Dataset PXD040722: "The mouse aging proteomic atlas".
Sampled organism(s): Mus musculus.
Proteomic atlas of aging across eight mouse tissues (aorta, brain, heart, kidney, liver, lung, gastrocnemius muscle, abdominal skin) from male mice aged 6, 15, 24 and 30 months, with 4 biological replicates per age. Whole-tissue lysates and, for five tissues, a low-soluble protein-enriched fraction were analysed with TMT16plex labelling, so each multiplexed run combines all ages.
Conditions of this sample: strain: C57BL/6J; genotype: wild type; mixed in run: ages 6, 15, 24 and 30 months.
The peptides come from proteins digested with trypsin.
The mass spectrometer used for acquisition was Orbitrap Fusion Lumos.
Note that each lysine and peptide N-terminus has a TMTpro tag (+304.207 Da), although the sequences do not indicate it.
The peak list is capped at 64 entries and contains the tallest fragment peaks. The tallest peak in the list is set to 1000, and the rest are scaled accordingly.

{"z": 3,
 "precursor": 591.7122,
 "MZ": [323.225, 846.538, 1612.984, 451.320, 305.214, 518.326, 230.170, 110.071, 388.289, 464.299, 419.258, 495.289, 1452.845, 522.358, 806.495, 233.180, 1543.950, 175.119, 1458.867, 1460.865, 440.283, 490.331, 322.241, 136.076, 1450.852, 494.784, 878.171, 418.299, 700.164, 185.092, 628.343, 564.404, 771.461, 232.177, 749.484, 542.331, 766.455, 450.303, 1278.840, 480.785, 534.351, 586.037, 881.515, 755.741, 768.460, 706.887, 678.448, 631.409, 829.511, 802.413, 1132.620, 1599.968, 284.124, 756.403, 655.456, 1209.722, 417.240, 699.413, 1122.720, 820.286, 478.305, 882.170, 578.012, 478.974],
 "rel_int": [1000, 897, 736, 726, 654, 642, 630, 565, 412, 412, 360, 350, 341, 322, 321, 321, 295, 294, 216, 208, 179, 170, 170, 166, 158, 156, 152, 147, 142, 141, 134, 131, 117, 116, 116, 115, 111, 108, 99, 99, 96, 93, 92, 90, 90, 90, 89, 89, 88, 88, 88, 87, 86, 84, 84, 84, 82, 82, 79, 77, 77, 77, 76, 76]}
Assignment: W[+3.9949]KPANLK
Estimated probability: 0.90
Molecular formula: C64[13C]21H140N14[15N]6O19; Mass error: +1.0 ppm; Matched intensity: 26%; Bonds covered: 6 of 6; Neutral mass: 1772.115 Da
Annotation: {"305.214": "whole tag", "451.320": "y1+", "464.299": "b2++", "495.289": "b1+", "564.404": "y2+", "586.037": "precursor-NH3+++", "631.409": "y6-NH3++", "678.448": "y3+", "749.484": "y4+", "829.511": "y5-NH3+", "846.538": "y5+", "1209.722": "b5+", "1278.840": "y6+"}